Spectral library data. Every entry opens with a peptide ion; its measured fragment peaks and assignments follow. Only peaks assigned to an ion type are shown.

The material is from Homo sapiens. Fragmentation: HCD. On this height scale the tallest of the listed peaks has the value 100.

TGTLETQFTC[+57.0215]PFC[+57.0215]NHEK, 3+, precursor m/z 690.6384
147.113[16] (y1)
159.077[23] (b2)
242.113[20] (b3-H2O)
260.124[25] (b3)
355.198[6] (b4-H2O)
466.207[21] (y7²⁺)
484.240[11] (b5-H2O)
527.258[13] (y4)
546.224[15] (y8²⁺)
585.298[4] (b6-H2O)
670.276[6] (y10²⁺)
687.289[14] (y5)
713.351[11] (b7-H2O)
725.304[6] (y11-H2O²⁺)
725.800[12] (y11-NH3²⁺)
731.361[5] (b7)
784.840[4] (y12²⁺)
785.307[20] (int PFC[+57.0215]NHE)
834.353[16] (y6)
914.387[12] (y7-NH3)
931.407[100] (y7)
961.473[4] (b9-H2O)
1074.414[13] (y8-NH3)
1091.440[35] (y8)
1192.476[22] (y9)
1339.550[20] (y10)
Est. probability: 0.99